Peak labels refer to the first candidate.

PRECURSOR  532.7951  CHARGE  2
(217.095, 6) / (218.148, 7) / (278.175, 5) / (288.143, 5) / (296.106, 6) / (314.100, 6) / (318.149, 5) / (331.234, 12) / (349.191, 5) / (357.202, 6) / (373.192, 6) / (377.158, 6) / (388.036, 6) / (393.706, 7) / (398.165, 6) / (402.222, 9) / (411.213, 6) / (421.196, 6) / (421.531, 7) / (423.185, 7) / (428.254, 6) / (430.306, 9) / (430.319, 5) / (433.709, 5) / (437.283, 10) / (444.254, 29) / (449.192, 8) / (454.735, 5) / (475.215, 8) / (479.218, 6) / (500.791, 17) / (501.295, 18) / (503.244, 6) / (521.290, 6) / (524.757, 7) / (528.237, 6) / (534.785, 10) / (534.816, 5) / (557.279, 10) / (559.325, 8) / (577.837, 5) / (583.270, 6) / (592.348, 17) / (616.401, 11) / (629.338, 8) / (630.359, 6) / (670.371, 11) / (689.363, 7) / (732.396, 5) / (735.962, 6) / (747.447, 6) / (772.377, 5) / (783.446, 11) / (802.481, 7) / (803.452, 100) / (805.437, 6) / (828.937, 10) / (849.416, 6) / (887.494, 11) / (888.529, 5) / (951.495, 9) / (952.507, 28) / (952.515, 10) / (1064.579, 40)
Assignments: 218.148 [y2+ +AK], 331.234 [y3+ +L], 430.306 [y4+ +V], 616.401 [y6+ +SV], 747.447 [y7+ +M], 951.495 [y9+ +M[+15.9949]G], 318.149 [b3+ +IM[+15.9949]G], 449.192 [b4+ +M], 783.446 [b8-CH4SO+], 421.196 [a4+], 1064.579 [precursor+]
Suggested sequence: IM[+15.9949]GMSVVLAK
Chance of being right: 80%
Close rivals: IMGM[+15.9949]SVVLAK 10%
Localization is not certain.
Protein match: NADP-dependent malic enzyme (CCNA_03663, A0A0H3CFK2); Taxon: Caulobacter vibrioides; Measured neutral mass: 1063.576 Da

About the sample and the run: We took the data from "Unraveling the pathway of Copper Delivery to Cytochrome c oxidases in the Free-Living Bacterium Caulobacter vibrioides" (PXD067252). The sample was obtained from Caulobacter vibrioides NA1000. The sample: strain: NA1000; material: whole cells. Proteins were subjected to digestion with trypsin. Data were collected on timsTOF Pro.